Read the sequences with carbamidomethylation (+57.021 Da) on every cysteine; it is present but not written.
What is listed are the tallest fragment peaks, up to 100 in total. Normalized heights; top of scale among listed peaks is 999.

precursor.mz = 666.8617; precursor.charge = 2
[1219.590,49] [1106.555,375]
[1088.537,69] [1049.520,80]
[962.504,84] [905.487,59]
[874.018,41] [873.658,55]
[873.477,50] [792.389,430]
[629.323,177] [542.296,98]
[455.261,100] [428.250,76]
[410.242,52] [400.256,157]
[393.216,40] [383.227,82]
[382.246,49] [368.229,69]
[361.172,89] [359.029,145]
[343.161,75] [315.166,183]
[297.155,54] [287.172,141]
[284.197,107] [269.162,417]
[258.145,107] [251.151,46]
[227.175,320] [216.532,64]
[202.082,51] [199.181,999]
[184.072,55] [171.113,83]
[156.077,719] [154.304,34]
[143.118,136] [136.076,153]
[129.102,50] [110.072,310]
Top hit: ILGSGIYSSSVLH [very strong]
PTMs: none; Formula: C60H97N15O19; Monoisotopic mass: 1331.7085 Da; Precursor error: +0.2 ppm; Share of listed intensity explained: 86%; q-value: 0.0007; Source protein: T-complex protein 1 subunit theta (Cct8, P42932); Protein positions: 207-219; Organism: Mus musculus; Measured neutral mass: 1331.709 Da; Cleavage: one end was not made by the enzyme; Order not shown by the fragments: none
Interpreted peaks:
m/z 110.072: immonium H
m/z 136.076: immonium Y
m/z 143.118: internal-LG-28
m/z 156.077: y1
m/z 171.113: internal-LG
m/z 184.072: internal-GSG-18
m/z 199.181: a2
m/z 202.082: internal-GSG
m/z 227.175: b2
m/z 251.151: y2-18
m/z 258.145: internal-LGS
m/z 269.162: y2
m/z 284.197: b3
m/z 315.166: y6^2+
m/z 361.172: internal-SSSV
m/z 368.229: y3
m/z 400.256: a5
m/z 410.242: b5-18
m/z 428.250: b5
m/z 455.261: y4
m/z 542.296: y5
m/z 629.323: y6
m/z 792.389: y7
m/z 905.487: y8
m/z 962.504: y9
m/z 1049.520: y10
m/z 1088.537: y11-18
m/z 1106.555: y11

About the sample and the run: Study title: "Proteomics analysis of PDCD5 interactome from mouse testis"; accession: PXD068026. Sample organism: Mus musculus. The study identifies proteins that interact with PDCD5 in mouse testis. PDCD5 was immunoprecipitated from wild type mouse testis and the co-purified proteins were identified by LC-MS/MS. PDCD5 immunoprecipitation from testis; SDS-PAGE, in-gel reduction, alkylation and trypsin digestion; C18 StageTip cleanup; nano-LC on 25 cm C18 column, 30 min gradient; Q Exactive Plus, HCD, data-dependent acquisition. Experimental condition: material: testis; genotype: wild type; extract: PDCD5 immunoprecipitate. Peptides were generated by digestion with trypsin. MS/MS acquired on Q Exactive Plus. The peak lists were processed by MaxQuant, which moves fragments of known charge to their 1+ m/z.